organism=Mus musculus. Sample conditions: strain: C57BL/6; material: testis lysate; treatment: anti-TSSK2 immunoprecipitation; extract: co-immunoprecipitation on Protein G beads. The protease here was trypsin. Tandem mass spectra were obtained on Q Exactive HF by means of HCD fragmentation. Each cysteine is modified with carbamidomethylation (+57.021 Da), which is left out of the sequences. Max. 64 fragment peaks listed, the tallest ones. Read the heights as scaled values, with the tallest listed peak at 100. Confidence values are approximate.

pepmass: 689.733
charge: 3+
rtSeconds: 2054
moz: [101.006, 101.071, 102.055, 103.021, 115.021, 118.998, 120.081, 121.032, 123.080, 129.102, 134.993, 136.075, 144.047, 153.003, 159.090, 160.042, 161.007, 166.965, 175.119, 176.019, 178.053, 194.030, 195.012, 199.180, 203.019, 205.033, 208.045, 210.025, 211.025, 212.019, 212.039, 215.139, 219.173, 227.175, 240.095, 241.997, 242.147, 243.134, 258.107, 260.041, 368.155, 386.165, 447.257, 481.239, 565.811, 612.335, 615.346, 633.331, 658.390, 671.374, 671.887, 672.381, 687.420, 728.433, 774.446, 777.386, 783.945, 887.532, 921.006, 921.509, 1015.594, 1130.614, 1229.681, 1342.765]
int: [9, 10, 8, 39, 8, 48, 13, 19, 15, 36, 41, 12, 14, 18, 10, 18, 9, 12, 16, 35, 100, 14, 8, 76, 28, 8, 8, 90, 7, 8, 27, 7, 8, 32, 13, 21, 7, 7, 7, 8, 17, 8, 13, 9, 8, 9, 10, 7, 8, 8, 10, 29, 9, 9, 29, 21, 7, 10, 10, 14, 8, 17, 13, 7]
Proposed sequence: IIEQQLLVDQLSAELAKR (high)
Modified residues: none
Molecular formula: C91H159N25O29
Monoisotopic mass: 2066.1736 Da
Explained intensity: 29%
Organism: Mus musculus
Neutral mass: 2066.177 Da
Explained peaks: a2 at 199.18, b2 at 227.18, y7 at 774.45, EQQ-H2O internal at 368.16, y10 at 1130.61, y1 at 175.12, y16^2 iso1 at 921.51, y11 at 1229.68, Imm-Q at 101.07, y16^2 at 921.01, y11^2 at 615.35, y8 at 887.53, y12^2 at 671.89, b5 at 612.34, y13^2 at 728.43, y6 at 687.42, y10^2 at 565.81, Imm-E at 102.06, y9 at 1015.59, EQQ internal at 386.17, y14-NH3^2 at 783.95, y12 at 1342.77